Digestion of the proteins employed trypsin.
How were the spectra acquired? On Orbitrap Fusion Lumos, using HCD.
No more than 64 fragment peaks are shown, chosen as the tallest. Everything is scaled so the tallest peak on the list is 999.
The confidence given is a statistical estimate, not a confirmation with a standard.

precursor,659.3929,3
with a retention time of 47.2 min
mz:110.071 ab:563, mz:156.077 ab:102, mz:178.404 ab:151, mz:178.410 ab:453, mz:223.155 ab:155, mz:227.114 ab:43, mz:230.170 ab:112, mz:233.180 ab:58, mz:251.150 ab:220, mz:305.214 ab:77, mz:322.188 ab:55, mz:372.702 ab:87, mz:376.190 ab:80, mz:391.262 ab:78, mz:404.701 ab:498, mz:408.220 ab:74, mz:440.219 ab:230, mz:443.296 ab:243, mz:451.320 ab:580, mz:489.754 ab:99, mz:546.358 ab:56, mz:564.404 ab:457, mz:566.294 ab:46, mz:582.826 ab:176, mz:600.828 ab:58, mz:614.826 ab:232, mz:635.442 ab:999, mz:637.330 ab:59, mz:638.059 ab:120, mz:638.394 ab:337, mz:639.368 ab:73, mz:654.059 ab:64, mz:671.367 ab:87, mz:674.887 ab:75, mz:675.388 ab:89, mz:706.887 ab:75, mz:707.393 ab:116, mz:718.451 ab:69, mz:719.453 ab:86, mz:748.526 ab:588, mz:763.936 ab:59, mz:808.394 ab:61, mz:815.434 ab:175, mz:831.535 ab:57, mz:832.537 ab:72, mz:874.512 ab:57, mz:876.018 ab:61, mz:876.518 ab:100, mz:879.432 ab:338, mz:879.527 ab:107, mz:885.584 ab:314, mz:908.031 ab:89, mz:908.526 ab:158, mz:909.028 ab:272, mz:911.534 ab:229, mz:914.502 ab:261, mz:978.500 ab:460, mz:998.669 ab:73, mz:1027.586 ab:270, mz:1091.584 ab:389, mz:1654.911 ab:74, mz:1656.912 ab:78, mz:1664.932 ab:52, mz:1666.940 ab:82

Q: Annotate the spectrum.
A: 635.442 = y_3; 748.526 = y_4; 451.320 = y_1; 110.071 = imm H; 978.500 = b_7; 564.404 = y_2; 1091.584 = b_8; 879.432 = b_6; 885.584 = y_5; 1027.586 = b_8-CH4SO; 914.502 = b_7-CH4SO; 443.296 = y_5 2+; 614.826 = b_9 2+; 251.150 = int. IH; 815.434 = b_6-CH4SO; 223.155 = int. IH-CO; 638.059 = p-CH4SO 3+; 707.393 = b_11 2+ isotope; 671.367 = b_10 2+; 391.262 = a_1; 305.214 = intact tag; 706.887 = b_11 2+; 998.669 = y_6; 808.394 = b_5; 637.330 = b_3; 322.188 = int. HLA; 566.294 = b_2

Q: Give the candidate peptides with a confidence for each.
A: [TMTpro]-NM[Oxidation]ANGAVIHLALK[TMTpro], probability 0.99

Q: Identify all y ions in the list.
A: y1, y2, y3, y4, y5 and y6.